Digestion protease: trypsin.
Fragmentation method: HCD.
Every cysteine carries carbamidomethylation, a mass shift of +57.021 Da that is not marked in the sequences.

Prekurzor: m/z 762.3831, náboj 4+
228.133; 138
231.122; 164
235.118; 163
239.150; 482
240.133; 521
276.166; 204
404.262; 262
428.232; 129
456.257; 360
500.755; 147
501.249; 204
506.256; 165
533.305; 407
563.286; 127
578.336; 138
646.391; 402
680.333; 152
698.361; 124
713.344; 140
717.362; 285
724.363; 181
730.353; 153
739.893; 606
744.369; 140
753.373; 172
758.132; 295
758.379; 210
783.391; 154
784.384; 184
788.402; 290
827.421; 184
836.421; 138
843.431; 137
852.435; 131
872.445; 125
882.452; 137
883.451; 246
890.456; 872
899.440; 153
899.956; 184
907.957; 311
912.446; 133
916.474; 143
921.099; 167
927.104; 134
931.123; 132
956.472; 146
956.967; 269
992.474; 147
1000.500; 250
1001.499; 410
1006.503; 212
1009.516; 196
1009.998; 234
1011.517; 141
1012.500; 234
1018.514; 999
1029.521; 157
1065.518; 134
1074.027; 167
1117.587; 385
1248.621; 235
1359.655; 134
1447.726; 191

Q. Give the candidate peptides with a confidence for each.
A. QKKESEAVEWQQKAQMVQEDLEKTR
Match confidence: 0.99
Close rivals: nothing close

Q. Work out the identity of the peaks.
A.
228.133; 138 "int(VQ)"
231.122; 164 "unassigned"
235.118; 163 "unassigned"
239.150; 482 "b2-H2O"
240.133; 521 "b2-NH3"
276.166; 204 "y2"
404.262; 262 "y3"
428.232; 129 "unassigned"
456.257; 360 "int(QQKA)"
500.755; 147 "y8-H2O++"
501.249; 204 "y8-NH3++"
506.256; 165 "b9-H2O++"
533.305; 407 "y4"
563.286; 127 "unassigned"
578.336; 138 "unassigned"
646.391; 402 "y5"
680.333; 152 "y11-NH3++"
698.361; 124 "unassigned"
713.344; 140 "b6-NH3"
717.362; 285 "unassigned"
724.363; 181 "y12++"
730.353; 153 "unassigned"
739.893; 606 "unassigned"
744.369; 140 "unassigned"
753.373; 172 "unassigned"
758.132; 295 "p-NH3++++"
758.379; 210 "p-NH3++++ M+1"
783.391; 154 "b7-H2O"
784.384; 184 "b7-NH3"
788.402; 290 "y13++"
827.421; 184 "b14-NH3++"
836.421; 138 "unassigned"
843.431; 137 "y14-H2O++"
852.435; 131 "y14++"
872.445; 125 "y7-H2O"
882.452; 137 "unassigned"
883.451; 246 "b8-NH3"
890.456; 872 "y7"
899.440; 153 "unassigned"
899.956; 184 "b15++"
907.957; 311 "y15-NH3++"
912.446; 133 "unassigned"
916.474; 143 "y15++"
921.099; 167 "unassigned"
927.104; 134 "unassigned"
931.123; 132 "unassigned"
956.472; 146 "b16-H2O++"
956.967; 269 "b16-NH3++"
992.474; 147 "unassigned"
1000.500; 250 "y8-H2O"
1001.499; 410 "y8-NH3"
1006.503; 212 "b17-NH3++"
1009.516; 196 "y16++"
1009.998; 234 "unassigned"
1011.517; 141 "b9-H2O"
1012.500; 234 "b9-NH3"
1018.514; 999 "y8"
1029.521; 157 "b9"
1065.518; 134 "y17-NH3++"
1074.027; 167 "y17++"
1117.587; 385 "y9"
1248.621; 235 "y10"
1359.655; 134 "y11-NH3"
1447.726; 191 "y12"